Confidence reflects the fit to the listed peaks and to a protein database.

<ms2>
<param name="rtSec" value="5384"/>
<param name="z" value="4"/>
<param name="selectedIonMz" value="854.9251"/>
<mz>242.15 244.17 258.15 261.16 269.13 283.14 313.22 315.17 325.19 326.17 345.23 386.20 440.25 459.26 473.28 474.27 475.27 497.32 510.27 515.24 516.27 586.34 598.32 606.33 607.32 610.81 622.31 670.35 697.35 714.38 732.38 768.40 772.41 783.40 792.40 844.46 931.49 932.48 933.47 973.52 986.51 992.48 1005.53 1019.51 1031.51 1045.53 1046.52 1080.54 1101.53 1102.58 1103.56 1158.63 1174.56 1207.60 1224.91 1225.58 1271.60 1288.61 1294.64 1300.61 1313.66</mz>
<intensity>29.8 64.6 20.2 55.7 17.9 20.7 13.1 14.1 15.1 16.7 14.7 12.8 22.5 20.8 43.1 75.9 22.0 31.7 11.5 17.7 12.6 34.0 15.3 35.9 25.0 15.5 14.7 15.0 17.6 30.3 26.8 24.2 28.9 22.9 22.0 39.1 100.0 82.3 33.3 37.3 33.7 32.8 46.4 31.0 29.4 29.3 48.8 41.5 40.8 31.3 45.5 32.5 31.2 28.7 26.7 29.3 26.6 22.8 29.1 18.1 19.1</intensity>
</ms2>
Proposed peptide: AAVSASLSNMVLAPTLQSMQQNQDPEVFSQPK
Reliability: fairly confident
Not ruled out: none
Formula: C146H238N40O50S2
Calculated monoisotopic mass: 3415.6752 Da
Bond coverage: 10 of 31
Protein: mRNA-decapping enzyme 1A (Dcp1a, Q91YD3)
Protein positions: 465-496
Taxon: Mus musculus
Residues whose order the peaks leave open: A1-V3, S4-V11, L12-A13, P14-Q21, P25-V27, S29-Q30, P31-K32
Peak annotations:
244.17	y2
459.26	y4
606.33	y5
931.49	y8
1046.52	y9
1174.56	y10
1288.61	y11
1101.53	y19^2+
242.15	b3
1031.51	b11
515.24	y9-NH3^2+
1271.60	y11-NH3
783.40	b9-H2O
258.15	internal AVS
315.17	internal LSN
326.17	internal PEV
440.25	internal PTLQ

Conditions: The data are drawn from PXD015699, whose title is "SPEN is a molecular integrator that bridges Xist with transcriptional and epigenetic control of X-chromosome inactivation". The biological material was derived from Mus musculus. Recorded for this sample: material: nuclear extract; extract: GFP-trap immunoprecipitate. Digestion of the proteins employed trypsin. Instrument and fragmentation method: Q Exactive HF-X, HCD.